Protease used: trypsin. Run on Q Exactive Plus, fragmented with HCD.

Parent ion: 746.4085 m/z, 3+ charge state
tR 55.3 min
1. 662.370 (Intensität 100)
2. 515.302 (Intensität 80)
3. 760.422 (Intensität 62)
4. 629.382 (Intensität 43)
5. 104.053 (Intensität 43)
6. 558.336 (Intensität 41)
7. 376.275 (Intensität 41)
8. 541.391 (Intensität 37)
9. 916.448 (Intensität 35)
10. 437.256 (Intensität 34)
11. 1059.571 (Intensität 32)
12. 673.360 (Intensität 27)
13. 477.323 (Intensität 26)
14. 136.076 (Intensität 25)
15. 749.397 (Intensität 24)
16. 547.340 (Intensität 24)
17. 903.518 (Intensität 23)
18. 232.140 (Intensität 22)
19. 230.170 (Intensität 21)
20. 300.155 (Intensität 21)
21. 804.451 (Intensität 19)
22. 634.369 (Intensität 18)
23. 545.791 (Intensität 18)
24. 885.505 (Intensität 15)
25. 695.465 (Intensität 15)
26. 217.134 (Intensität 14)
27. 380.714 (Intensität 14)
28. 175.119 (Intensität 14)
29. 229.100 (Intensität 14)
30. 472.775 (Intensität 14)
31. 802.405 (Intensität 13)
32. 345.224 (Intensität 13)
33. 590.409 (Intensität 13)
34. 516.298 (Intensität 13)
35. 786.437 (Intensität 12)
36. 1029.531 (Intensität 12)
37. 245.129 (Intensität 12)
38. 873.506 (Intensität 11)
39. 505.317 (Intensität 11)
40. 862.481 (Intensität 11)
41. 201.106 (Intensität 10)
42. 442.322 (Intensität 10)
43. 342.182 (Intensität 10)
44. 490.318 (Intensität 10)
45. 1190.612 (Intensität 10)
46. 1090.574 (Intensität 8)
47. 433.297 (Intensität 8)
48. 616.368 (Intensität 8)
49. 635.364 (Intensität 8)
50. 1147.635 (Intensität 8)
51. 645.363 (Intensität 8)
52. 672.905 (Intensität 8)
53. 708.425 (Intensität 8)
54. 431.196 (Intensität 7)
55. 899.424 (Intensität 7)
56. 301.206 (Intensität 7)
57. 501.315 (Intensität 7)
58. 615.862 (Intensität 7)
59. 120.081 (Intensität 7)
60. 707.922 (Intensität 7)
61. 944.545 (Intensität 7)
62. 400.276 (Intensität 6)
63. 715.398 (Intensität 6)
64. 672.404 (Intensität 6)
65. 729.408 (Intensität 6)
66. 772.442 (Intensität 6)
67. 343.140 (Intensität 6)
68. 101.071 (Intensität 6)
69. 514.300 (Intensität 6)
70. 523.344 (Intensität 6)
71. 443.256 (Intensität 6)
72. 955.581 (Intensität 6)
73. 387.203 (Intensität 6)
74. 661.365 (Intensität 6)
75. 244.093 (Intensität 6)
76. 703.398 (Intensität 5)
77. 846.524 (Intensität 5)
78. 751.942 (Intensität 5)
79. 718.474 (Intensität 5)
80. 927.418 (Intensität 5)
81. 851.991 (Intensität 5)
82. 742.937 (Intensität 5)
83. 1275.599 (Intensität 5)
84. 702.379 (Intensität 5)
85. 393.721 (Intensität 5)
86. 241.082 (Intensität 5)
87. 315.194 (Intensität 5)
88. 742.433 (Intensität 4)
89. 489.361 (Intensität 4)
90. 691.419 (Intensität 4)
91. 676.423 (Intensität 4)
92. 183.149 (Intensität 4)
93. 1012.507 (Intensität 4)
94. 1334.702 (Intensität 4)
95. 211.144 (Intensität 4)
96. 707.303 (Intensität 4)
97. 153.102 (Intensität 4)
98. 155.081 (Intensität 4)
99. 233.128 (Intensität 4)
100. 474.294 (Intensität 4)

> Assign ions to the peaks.
376.275 → y1
433.297 → y2
490.318 → y3
547.340 → y4
662.370 → y5
749.397 → y6
862.481 → y7
1090.574 → y9
545.791 → y9++
1334.702 → y11
474.294 → b2
703.398 → b5
804.451 → b6
903.518 → b7
1147.635 → b9
786.437 → b6-H2O
885.505 → b7-H2O
342.182 → internal PFP
104.053 → imm. M
120.081 → imm. F
230.170 → tag ion

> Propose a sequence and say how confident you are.
- (tmt)-MITAGTVPFPMLSDGGGK(tmt) | very strong, 99%

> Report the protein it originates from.
Alkyl hydroperoxide reductase C (DQK91_16965, A0A6P1ZCI2), residues 128 to 145.

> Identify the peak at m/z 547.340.
m/z 547.340 represents y4, namely the last 4 residues (GGGK), charge 1+.

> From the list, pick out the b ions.
b2, b5, b6, b7 and b9.